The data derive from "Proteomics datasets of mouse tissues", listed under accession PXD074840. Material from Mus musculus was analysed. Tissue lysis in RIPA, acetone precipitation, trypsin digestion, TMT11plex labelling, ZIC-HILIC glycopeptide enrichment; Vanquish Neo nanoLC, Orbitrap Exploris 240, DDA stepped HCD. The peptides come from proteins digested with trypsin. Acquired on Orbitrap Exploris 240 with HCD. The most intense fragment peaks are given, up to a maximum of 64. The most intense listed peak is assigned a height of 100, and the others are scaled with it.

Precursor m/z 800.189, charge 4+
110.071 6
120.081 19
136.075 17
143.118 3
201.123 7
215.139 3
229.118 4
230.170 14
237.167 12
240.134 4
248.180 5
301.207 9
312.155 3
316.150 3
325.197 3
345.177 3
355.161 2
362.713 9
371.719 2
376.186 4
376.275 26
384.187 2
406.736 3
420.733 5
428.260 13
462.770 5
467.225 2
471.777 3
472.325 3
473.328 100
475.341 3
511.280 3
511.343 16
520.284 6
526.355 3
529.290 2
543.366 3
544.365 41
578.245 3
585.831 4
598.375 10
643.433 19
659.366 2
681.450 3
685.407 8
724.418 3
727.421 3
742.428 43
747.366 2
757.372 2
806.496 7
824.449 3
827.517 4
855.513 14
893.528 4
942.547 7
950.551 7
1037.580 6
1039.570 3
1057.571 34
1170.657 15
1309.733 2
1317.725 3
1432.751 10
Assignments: 376.275 y1 | 473.328 y2 | 237.167 y2^2 | 544.365 y3 | 643.433 y4 | 806.496 y5 | 893.528 y6 | 950.551 y7 | 1037.580 y8 | 301.207 b1 | 511.343 b3 | 598.375 b4 | 685.407 b5 | 742.428 b6 | 855.513 b7 | 942.547 b8 | 1057.571 b9 | 1170.657 b10 | 1317.725 b11 | 1432.751 b12 | 526.355 y3-H2O | 724.418 b6-H2O | 1039.570 b9-H2O | 827.517 a7 | 201.123 internal IS | 215.139 internal LT | 229.118 internal DL | 316.150 internal LSD | 345.177 internal ISSG | 376.186 internal DLF | 120.081 immonium F | 136.075 immonium Y | 230.170 whole tag
Proposed sequence: (+229.16)-APISSGLSDLFDLTSGVGTLSGSYVAPK(+229.16)
Reliability: 0.99
Alternatives: none found
PTMs: a TMT 6/10/11-plex tag on the N-terminus and a TMT 6/10/11-plex tag on K28
Molecular formula: C138[13C]8H235N31[15N]2O46
Calculated mass: 3196.7273 Da
Share of listed intensity explained: 80%
Bonds covered: 19 of 27
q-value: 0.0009
Source protein: AP-1 complex subunit beta-1 (Ap1b1, O35643)
Taxon: Mus musculus
Cleavage: one end was not made by the enzyme
Residues whose order the peaks leave open: P2-I3, L13-L20